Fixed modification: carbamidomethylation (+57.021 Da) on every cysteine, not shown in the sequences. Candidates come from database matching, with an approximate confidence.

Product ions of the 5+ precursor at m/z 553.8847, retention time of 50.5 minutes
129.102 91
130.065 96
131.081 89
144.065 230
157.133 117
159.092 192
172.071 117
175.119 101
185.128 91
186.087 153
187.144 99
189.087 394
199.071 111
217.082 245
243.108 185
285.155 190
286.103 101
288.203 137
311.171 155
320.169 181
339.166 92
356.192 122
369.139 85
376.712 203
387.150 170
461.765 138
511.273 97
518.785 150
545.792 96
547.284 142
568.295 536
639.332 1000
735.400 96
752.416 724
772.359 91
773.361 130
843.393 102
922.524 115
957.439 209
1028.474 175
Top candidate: DTSTIGQERVDSANALANGLIAGGHAAR, probability 0.90
Elemental formula: C113H189N39O42
Theoretical neutral mass: 2764.3852 Da
Precursor mass error: +0.7 ppm
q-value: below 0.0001
Peak assignments:
- 639.332: y(7)
- 752.416: y(8)
- 568.295: y(6)
- 189.087: a(2)
- 217.082: b(2)
- 376.712: y(8) 2+
- 285.155: int(NGL)
- 243.108: int(ANG)
- 320.169: y(7) 2+
- 387.150: b(4)-H2O
- 186.087: int(GQ)
- 518.785: y(11) 2+
- 461.765: y(10) 2+
- 773.361: b(15) 2+
- 356.192: int(LANG)
- 157.133: int(AL-CO)
- 172.071: int(NG)
- 922.524: y(10)
- 199.071: b(2)-H2O
- 175.119: y(1)
- 286.103: b(3)-H2O
- 511.273: y(5)
- 545.792: y(12)-NH3 2+
- 185.128: int(AL)

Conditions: Species in the dataset: Homo sapiens and Mus musculus. Recorded for this sample: strain: C57BL/6; material: cerebellum; genotype: wild type; extract: whole tissue lysate (8 M urea); method: Orbitrap Exploris 480. The protease used was trypsin. Fragmentation = HCD.